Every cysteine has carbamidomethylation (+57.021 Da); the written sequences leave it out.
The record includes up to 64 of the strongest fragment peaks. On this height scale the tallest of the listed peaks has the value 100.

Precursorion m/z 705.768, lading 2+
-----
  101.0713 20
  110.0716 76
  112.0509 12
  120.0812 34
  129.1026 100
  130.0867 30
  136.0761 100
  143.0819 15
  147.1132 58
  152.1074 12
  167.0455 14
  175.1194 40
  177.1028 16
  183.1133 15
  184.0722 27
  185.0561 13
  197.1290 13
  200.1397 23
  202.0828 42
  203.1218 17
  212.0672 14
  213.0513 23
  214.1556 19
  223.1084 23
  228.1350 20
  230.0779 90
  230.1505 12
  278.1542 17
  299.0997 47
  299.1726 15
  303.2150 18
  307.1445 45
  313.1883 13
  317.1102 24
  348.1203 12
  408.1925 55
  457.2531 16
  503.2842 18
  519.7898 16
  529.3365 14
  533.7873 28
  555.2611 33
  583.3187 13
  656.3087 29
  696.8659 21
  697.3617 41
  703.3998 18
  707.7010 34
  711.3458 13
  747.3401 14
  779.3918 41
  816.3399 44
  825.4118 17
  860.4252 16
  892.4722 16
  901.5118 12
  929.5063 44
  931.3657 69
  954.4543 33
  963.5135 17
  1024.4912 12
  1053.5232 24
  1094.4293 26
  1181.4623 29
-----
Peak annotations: 147.1132 is y1, 307.1445 is y2, 408.1925 is y3, 555.2611 is y4, 656.3087 is y5, 816.3399 is y6, 931.3657 is y7, 1094.4293 is y8, 1181.4623 is y9, 230.0779 is b2, 317.1102 is b3, 129.1026 is y1-18, 130.0867 is y1-17, 212.0672 is b2-18, 213.0513 is b2-17, 299.0997 is b3-18, 202.0828 is a2, 120.0812 is immonium F, 136.0761 is immonium Y
Top candidate: NDSYDCTFTCK
Confidence: 99%
Modified residues: only the fixed ones; Cleavages seen: 9 of 10; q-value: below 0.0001; Residues whose order the peaks leave open: N1-D2

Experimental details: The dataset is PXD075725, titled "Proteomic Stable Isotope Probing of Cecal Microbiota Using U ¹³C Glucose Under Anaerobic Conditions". Experimental condition: organism: mouse cecal microbiota; treatment: 100% U-13C glucose labelling; medium: deoxygenated M9 medium with 0.3 g/L sodium thioglycolate; setting: anaerobic incubation. The sample was digested using trypsin. Fragment spectra were generated by HCD and measured on Orbitrap Fusion Lumos.